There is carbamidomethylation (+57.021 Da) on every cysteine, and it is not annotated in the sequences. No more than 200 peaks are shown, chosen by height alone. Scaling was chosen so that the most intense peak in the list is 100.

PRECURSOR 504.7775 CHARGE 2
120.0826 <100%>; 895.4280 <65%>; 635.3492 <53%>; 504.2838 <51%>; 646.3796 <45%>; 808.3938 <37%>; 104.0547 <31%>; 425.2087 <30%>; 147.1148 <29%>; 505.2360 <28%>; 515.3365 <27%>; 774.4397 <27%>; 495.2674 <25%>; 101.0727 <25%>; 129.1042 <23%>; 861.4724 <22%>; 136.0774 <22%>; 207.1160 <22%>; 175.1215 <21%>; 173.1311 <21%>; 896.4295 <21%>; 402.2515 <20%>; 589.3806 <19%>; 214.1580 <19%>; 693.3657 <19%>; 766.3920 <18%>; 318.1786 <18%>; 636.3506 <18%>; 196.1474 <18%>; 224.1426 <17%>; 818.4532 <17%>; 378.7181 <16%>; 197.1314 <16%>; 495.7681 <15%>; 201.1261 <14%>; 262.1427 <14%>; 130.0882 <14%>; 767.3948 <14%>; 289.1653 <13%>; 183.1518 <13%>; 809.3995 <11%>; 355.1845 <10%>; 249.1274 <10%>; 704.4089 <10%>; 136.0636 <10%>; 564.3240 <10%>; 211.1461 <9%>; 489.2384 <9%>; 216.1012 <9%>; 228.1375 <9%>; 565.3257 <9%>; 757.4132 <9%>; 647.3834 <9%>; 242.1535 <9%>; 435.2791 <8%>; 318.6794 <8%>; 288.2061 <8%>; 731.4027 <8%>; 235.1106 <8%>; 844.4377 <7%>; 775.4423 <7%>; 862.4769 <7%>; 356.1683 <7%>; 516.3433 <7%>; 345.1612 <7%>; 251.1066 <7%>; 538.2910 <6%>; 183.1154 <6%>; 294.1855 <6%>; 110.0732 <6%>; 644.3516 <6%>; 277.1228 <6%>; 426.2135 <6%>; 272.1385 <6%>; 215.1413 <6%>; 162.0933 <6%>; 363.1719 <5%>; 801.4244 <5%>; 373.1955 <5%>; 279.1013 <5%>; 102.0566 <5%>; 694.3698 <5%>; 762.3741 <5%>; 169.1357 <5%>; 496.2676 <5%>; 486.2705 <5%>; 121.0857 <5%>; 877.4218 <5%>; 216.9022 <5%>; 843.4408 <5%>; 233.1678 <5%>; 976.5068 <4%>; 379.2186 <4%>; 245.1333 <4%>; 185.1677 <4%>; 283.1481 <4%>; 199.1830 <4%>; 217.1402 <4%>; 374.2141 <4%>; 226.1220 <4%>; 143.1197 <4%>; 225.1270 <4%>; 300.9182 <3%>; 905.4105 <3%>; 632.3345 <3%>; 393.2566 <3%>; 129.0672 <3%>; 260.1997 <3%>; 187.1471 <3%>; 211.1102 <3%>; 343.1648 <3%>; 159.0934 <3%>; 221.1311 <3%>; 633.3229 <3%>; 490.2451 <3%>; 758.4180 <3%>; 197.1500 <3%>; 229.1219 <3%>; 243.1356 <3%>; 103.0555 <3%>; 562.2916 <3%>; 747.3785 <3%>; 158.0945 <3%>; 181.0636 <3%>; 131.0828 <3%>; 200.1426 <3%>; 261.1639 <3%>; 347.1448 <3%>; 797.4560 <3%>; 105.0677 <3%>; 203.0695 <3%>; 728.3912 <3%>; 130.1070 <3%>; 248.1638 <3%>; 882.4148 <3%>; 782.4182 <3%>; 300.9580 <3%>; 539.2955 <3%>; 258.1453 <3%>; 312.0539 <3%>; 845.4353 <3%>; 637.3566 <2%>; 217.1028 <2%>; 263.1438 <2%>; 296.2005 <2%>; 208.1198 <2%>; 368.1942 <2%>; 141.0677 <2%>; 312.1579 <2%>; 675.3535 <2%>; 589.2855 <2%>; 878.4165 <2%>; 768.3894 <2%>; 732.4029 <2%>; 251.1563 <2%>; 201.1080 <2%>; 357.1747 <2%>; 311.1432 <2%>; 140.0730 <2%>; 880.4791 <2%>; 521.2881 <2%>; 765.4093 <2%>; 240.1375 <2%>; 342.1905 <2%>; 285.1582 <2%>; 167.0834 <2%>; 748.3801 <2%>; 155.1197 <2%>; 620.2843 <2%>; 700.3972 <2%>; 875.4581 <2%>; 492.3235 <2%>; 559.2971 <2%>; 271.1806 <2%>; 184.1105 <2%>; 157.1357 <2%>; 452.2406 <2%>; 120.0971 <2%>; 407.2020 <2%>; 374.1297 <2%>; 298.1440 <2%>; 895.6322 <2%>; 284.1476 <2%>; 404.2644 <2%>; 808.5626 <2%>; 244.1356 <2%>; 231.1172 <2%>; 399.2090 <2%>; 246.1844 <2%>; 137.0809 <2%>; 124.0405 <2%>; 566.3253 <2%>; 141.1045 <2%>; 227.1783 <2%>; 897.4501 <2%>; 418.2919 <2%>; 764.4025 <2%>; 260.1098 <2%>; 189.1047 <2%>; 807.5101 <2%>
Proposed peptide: FSQMLLNR 99%
Modifications: none
Precursor error: +18.0 ppm
Share of listed intensity explained: 27%
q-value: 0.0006
Taxon: Carnobacterium divergens
Order not fixed by the main ion series: none
Ions assigned: imm(Q) 101.0727, imm(M) 104.0547, imm(F) 120.0826, imm(F) isotope 121.0857, y(1)-NH3 158.0945, y(1) 175.1215, a(2) 207.1160, a(2) isotope 208.1198, b(2) 235.1106, y(2)-NH3 272.1385, y(2) 289.1653, b(3)-H2O 345.1612, int. SQM 347.1448, b(3) 363.1719, int. QML 373.1955, y(3) 402.2515, y(4) 515.3365, y(4) isotope 516.3433, b(5)-H2O 589.2855, y(5) 646.3796, y(5) isotope 647.3834, y(6)-NH3 757.4132, y(6)-NH3 isotope 758.4180, y(6) 774.4397, y(6) isotope 775.4423, y(7) 861.4724, y(7) isotope 862.4769

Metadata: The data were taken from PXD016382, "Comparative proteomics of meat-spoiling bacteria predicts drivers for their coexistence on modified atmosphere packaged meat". Recorded for this sample: material: bacterial cells; medium: meat simulation medium; time: exponential growth phase. Proteins were cut into peptides with trypsin. The measurements used Q Exactive HF-X as the mass spectrometer and HCD for fragmentation.